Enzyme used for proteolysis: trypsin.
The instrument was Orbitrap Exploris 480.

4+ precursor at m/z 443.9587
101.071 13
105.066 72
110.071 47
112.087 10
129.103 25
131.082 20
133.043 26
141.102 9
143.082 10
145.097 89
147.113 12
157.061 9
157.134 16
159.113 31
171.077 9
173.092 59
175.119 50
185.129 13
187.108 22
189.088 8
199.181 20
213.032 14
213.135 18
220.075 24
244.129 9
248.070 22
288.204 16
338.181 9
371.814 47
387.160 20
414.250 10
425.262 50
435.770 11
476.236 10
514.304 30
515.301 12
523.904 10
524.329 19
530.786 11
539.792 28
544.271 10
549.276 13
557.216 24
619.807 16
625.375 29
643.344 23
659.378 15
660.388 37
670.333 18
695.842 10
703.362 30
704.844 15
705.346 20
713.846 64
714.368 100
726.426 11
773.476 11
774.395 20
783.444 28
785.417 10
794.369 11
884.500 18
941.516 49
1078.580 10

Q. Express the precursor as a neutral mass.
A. 1771.806 Da = 4 × (m/z − 1.00728).

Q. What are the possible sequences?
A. VSC(+57.02)STC(+57.02)HGTGTTVHIR (99%)

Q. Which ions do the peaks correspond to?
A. 713.846 = y13++, 425.262 = y3, 175.119 = y1, 941.516 = y9, 110.071 = H immonium, 159.113 = a2, 625.375 = y5, 539.792 = y10++, 783.444 = y7, 133.043 = C(cam) immonium, 187.108 = b2, 705.346 = y13-NH3++, 524.329 = y4, 884.500 = y8, 213.135 = y3++, 670.333 = y12++, 288.204 = y2, 619.807 = y11++, 704.844 = y13-H2O++, 726.426 = y6, 530.786 = y10-H2O++, 112.087 = R-NH3 immonium, 476.236 = y13+++, 1078.580 = y10, 338.181 = internal TVH

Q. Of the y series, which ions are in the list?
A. y1, y2, y3, y4, y5, y6, y7, y8, y9, y10, y11, y12 and y13.

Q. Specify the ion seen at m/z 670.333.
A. m/z: 670.333 | Ion: y12++ | Description: the last 12 residues (TCHGTGTTVHIR), charge 2+

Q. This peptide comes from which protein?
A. DnaJ homolog 1, mitochondrial (MDJ1, P35191), residues 245 to 260.